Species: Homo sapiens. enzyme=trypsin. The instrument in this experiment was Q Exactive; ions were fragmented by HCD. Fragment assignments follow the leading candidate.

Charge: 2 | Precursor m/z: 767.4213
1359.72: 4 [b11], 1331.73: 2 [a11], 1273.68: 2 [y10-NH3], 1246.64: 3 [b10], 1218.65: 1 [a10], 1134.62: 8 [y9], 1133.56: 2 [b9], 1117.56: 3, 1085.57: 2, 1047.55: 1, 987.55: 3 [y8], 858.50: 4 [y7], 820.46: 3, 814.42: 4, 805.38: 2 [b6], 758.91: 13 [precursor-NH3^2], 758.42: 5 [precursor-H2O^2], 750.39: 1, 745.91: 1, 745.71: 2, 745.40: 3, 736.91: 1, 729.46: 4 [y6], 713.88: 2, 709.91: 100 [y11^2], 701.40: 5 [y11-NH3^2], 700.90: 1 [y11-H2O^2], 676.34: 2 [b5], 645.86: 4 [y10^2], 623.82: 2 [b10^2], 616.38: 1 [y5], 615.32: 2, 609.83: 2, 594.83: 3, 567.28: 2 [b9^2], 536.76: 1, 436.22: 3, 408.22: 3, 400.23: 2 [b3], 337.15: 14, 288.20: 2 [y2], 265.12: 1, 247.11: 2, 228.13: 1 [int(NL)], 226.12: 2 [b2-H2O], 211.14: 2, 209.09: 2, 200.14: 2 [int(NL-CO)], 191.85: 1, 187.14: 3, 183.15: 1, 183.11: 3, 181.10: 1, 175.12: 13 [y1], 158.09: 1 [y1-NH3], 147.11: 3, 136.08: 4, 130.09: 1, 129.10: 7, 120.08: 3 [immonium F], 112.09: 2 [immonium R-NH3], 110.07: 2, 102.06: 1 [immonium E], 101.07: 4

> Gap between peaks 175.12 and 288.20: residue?
Measured gap 113.08 versus residue mass 113.08: a match to leucine or isoleucine (L/I).

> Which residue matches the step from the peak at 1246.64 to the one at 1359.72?
The spacing comes out at 113.08. That corresponds to leucine or isoleucine (L/I), residue mass 113.08.

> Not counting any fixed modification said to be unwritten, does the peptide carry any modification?
No, nothing to report.

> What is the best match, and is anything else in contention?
{"DKRFEELTNLIR": "very strong, 99%"}

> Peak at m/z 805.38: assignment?
It is b6 at m/z 805.38: the first 6 residues (DKRFEE), charge 1+.

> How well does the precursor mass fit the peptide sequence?
Expected m/z 767.4228; deviation -2.0 ppm.